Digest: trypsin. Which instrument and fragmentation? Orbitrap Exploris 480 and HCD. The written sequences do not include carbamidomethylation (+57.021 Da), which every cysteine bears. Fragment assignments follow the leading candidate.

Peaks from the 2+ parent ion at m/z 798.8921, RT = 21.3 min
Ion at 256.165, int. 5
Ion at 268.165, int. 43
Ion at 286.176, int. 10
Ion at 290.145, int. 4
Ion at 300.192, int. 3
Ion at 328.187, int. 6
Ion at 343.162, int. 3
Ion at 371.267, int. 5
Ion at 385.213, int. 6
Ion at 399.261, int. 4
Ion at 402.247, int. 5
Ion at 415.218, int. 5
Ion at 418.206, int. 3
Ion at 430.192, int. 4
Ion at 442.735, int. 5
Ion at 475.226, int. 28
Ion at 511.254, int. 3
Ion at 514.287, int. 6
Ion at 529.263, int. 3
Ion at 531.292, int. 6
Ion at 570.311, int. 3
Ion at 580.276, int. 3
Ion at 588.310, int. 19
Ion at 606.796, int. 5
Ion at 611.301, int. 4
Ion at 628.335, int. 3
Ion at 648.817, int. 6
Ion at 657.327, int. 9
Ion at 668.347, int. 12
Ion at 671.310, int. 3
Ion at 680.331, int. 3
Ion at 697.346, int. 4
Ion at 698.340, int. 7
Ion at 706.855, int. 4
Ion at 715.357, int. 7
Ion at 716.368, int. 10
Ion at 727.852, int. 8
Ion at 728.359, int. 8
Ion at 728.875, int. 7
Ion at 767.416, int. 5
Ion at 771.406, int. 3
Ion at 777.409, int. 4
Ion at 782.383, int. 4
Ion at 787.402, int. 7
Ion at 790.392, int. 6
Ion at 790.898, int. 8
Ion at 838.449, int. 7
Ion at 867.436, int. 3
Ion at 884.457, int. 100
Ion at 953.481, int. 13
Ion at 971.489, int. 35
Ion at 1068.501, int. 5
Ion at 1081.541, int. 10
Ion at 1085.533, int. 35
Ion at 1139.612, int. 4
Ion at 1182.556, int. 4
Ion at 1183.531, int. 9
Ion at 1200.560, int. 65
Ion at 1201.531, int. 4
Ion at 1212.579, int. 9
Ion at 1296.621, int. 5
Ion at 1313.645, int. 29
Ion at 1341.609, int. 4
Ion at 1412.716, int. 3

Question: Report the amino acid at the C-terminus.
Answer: Residue: arginine (R).

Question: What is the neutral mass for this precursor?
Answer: 1595.770 Da, obtained as 2 × (m/z − 1.00728).

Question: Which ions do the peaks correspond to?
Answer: [(402.247, "y3+"), (531.292, "y4+"), (668.347, "y5+"), (767.416, "y6+"), (838.449, "y7+"), (953.481, "y8+"), (1081.541, "y9+"), (1212.579, "y10+"), (606.796, "y10++"), (1341.609, "y11+"), (671.310, "y11++"), (727.852, "y12++"), (256.165, "b3+"), (385.213, "b4+"), (790.392, "precursor-NH3++"), (728.359, "y12++ iso1"), (790.898, "precursor-NH3++ iso1")]

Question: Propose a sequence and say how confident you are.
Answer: AALEMQDAVHELNR
Estimated confidence: high

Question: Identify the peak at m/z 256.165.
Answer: That's b3+ at m/z 256.165, in other words the first 3 residues (AAL), charge 1+.

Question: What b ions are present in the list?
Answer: b3 and b4.

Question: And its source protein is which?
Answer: Adenylate cyclase (MXAN_3956, Q1D5D7), residues 457 to 470.

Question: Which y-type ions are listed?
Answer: y3, y4, y5, y6, y7, y8, y9, y10, y11 and y12.